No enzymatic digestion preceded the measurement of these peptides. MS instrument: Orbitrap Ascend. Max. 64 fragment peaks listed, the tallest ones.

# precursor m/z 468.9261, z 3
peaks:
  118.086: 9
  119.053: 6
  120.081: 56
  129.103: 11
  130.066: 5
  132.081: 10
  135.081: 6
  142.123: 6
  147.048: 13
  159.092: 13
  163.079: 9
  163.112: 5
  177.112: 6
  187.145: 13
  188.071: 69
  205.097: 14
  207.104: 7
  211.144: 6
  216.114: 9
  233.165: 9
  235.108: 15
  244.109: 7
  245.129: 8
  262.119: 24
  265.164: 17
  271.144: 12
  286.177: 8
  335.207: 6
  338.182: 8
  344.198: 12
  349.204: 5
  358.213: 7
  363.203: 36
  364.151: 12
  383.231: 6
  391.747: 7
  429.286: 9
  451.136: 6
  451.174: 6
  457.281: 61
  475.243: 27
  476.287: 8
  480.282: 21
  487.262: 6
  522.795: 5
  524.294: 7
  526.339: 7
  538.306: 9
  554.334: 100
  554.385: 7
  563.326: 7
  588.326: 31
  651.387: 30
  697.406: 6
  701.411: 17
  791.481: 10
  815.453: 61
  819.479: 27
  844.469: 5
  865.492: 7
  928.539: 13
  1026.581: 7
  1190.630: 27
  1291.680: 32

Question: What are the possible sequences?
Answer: ITDFINILHRY
Assignment confidence: 0.99

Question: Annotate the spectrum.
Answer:
- 120.08: Imm-F
- 187.15: a2
- 338.18: y2
- 364.15: internal TDF
- 475.24: y3
- 538.31: y8^2
- 588.33: y4
- 701.41: y5
- 815.45: y6
- 928.54: y7
- 1190.63: y9
- 1291.68: y10
Apparently also in the isolation window: LPFVPPPAV, charge 2, m/z 468.78; its peaks: y1 118.09, b2 211.14, y3 286.18, b3 358.21, y4 383.23, b4 457.28, y5 480.28, b5 554.33, b6 651.39, b8 819.48